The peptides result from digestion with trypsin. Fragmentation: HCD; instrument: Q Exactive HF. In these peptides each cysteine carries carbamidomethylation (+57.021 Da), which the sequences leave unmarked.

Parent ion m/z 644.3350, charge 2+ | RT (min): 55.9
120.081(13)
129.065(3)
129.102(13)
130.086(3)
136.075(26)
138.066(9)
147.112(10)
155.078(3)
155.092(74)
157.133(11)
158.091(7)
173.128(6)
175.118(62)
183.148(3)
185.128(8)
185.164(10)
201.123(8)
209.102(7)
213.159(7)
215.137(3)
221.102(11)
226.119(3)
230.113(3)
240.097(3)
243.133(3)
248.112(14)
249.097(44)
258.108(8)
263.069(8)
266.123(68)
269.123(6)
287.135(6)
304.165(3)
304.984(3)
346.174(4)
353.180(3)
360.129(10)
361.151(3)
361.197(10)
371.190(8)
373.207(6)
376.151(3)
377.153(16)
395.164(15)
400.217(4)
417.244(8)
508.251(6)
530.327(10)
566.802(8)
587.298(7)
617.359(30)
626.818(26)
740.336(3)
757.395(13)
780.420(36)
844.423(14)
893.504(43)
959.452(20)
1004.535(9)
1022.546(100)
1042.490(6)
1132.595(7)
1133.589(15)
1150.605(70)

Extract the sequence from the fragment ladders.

Precursor m/z 644.3350 at 2+ works out to 1286.655 Da neutral mass.

y series (read from the C-terminus; start 19.018, water plus a proton):
y1 175.118: +156.100 = R
y3 417.244: +242.126 = a gap, perhaps E + L/I, or K + N
y4 530.327: +113.083 = L/I
y5 617.359: +87.032 = S
y6 780.420: +163.061 = Y
y7 893.504: +113.084 = L/I
y8 1022.546: +129.042 = E
y9 1150.605: +128.059 = Q
From the last y ion up to MH+: 137.06 = H

b series, reading in from the N-terminus, initial value a proton (1.007):
b2 266.123: +265.116 = a gap, perhaps H + Q
b3 395.164: +129.041 = E
b4 508.251: +113.087 = L/I

What the steps support is HQELYSL<242.126>R; they leave the rest open. L = Leu or Ile.

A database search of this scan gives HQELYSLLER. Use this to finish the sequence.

LE weighs 242.127, for the gap of 242.126.
The peptide's calculated mass is 1286.662 Da.

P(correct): 0.99
Peak assignments:
Imm-Y 136.075
y1-NH3 158.091
int SL-CO 173.128
y1 175.118
int SL 201.123
int EL-CO 215.137
int QE-CO 230.113
int QE-H2O 240.097
int EL 243.133
b2-H2O 248.112
b2-NH3 249.097
int QE 258.108
b2 266.123
y2-NH3 287.135
int QEL-H2O 353.180
int QEL 371.190
b3-H2O 377.153
b3 395.164
y3-NH3 400.217
y3 417.244
b4 508.251
y4 530.327
y9-H2O^2 566.802
y5 617.359
b6-H2O 740.336
y6 780.420
y7 893.504
y8-H2O 1004.535
y8 1022.546
y9-H2O 1132.595
y9 1150.605